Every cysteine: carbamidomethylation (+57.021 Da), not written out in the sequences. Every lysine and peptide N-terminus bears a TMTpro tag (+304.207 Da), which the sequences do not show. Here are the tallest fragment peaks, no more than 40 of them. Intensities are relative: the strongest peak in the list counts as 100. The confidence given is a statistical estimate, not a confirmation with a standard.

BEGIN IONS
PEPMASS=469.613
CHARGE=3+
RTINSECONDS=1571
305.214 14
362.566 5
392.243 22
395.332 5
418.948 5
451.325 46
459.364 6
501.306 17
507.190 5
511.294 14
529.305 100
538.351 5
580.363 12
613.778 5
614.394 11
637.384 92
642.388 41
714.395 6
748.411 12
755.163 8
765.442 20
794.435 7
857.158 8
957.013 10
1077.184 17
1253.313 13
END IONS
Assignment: SHLQGEK
Confidence in the match: 99%
Close rivals: none
Bonds covered: 6 of 6
Source protein: Cytospin-B (SPECC1, Q5M775)
Measured neutral mass: 1405.817 Da
Residues whose order the peaks leave open: none
Fragment matches: 451.325 (y1+), 580.363 (y2+), 637.384 (y3+), 765.442 (y4+), 392.243 (b1+), 529.305 (b2+), 642.388 (b3+), 748.411 (y4-NH3+), 511.294 (b2-H2O+), 501.306 (a2+), 614.394 (a3+), 305.214 (cleaved tag)

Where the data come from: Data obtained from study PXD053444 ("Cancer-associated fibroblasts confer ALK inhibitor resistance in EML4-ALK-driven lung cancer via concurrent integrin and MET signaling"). Material from Homo sapiens was analysed. Sample details: run type: fraction series; extract: whole proteome (no phospho-enrichment); tmt channels: vehicle (DMSO) or ALK inhibitor (AL1), monoculture or coculture with fibroblasts, 4 replicates each; fraction: 14. Digestion was done with trypsin. Acquisition instrument: Q Exactive.